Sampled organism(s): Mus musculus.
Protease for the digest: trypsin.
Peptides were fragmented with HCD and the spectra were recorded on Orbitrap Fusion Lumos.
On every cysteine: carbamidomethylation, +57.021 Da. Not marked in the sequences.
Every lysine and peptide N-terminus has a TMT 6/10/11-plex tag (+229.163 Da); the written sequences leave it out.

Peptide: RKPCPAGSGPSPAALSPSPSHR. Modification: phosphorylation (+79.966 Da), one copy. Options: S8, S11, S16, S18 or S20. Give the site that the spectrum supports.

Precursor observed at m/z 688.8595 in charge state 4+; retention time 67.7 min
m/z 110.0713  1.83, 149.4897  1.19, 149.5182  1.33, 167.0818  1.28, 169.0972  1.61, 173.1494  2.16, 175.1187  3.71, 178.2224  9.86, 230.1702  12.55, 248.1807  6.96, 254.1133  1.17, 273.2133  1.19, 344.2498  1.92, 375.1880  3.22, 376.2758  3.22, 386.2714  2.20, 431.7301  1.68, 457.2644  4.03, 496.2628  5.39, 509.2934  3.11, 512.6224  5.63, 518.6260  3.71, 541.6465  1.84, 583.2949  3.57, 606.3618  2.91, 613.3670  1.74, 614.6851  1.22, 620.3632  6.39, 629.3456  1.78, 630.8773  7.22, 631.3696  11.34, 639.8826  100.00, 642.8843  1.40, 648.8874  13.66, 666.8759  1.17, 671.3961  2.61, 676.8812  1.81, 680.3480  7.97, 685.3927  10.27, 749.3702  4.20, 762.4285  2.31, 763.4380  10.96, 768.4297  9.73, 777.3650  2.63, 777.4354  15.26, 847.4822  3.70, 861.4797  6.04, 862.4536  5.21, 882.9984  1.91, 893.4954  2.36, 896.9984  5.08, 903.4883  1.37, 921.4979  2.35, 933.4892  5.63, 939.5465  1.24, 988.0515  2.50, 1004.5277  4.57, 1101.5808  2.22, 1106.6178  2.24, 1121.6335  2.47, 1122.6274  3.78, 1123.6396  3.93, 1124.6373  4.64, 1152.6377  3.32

It is on S16, making the peptide RKPCPAGSGPSPAALS[Phospho]PSPSHR. Checked against y5+ at 583.2949 and y6+ at 680.3480: S16 fits, no fit for S18. With the modification on S16 there is a fit to y4+ at 496.2628, y5+ at 583.2949 and y6+ at 680.3480; with it on S20 there is not. When tested against b11++ at 777.4354, b13++ at 861.4797 and b14++ at 896.9984, the placement at S16 holds and the placement at S11 does not.

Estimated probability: 99%
Peak identities:
* 175.1187 = y1+
* 496.2628 = y4+
* 583.2949 = y5+
* 680.3480 = y6+
* 386.2714 = b1+
* 613.3670 = b7++
* 685.3927 = b9++
* 457.2644 = b9+++
* 777.4354 = b11++
* 518.6260 = b11+++
* 861.4797 = b13++
* 896.9984 = b14++
* 749.3702 = y7-H3PO4+
* 375.1880 = y7-H3PO4++
* 862.4536 = y8-H3PO4+
* 431.7301 = y8-H3PO4++
* 933.4892 = y9-H3PO4+
* 1004.5277 = y10-H3PO4+
* 1101.5808 = y11-H3PO4+
* 676.8812 = b9-NH3++
* 768.4297 = b11-H2O++
* 988.0515 = b16-H3PO4++
* 110.0713 = Imm-H
* 230.1702 = cleaved tag